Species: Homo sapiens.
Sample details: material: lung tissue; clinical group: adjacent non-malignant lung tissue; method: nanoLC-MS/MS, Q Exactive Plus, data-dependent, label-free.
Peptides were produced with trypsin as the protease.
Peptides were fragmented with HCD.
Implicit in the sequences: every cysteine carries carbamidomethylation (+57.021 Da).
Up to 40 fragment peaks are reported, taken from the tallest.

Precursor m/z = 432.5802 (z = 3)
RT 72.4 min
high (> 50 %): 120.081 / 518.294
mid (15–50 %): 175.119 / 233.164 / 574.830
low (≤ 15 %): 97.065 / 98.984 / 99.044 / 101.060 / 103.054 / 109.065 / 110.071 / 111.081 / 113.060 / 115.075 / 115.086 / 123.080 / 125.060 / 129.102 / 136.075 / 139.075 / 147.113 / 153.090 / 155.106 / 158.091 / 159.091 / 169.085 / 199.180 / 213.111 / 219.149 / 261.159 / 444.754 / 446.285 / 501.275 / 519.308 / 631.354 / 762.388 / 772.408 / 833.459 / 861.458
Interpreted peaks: y(1) (175.119) | y(7)^2 (444.754) | y(8)^2 (518.294) | y(9)^2 (574.830) | b(2) (261.159) | y(1)-17 (158.091) | y(4)-17 (501.275) | y(6)-17 (772.408) | a(2) (233.164) | immonium F (120.081)
Peptide call: FLFVRDPFVR [strong, 90%]
Formula: C64H94N16O13 | Precursor error: +0.1 ppm | Cleavages seen: 4 of 9 | Taxon: Homo sapiens | Order not fixed by the main ion series: V4-V9